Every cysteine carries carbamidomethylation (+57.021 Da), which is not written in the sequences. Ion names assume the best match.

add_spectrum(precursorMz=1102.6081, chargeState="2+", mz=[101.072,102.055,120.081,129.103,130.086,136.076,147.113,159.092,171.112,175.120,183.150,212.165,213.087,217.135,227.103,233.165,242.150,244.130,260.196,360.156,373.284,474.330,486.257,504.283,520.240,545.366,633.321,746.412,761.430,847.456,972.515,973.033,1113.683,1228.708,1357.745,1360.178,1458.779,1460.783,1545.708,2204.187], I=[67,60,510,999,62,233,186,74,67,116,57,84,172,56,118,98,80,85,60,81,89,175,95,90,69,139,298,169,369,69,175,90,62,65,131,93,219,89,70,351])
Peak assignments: y1 +K at 147.113 | y2 +I at 260.196 | y3 +L at 373.284 | y4 +T at 474.330 | y5 +A at 545.366 | y10 at 1113.683 | y11 +D at 1228.708 | y12 +E at 1357.745 | y13 +T at 1458.779 | y17++ at 972.515 | b4 at 504.283 | b5 +E at 633.321 | b6 +L at 746.412 | b7 +T at 847.456 | y1-H2O at 129.103 | y1-NH3 at 130.086 | a2 at 233.165 | internal KD at 244.130 | internal KDEL at 486.257 | internal FKDE at 520.240 | imm E at 102.055 | imm F at 120.081
Peptide: LFKDELTEDDINLLATLIK
Confidence in the match: confident, 99%
Mods: none
Chemical formula: C100H166N22O33
Intensity explained: 63%
Cleavages seen: 12 of 18
Residues whose order the peaks leave open: L1-F2, K3-D4, D10-L14

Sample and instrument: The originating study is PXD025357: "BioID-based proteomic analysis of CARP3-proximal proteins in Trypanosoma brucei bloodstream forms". Taxonomy: Trypanosoma brucei. Sample conditions: material: cells; time: bloodstream form. Digestion protease: trypsin. The instrument in this experiment was Q Exactive. Multiply charged fragments may be listed at their singly charged m/z, since the data were charge-deconvoluted.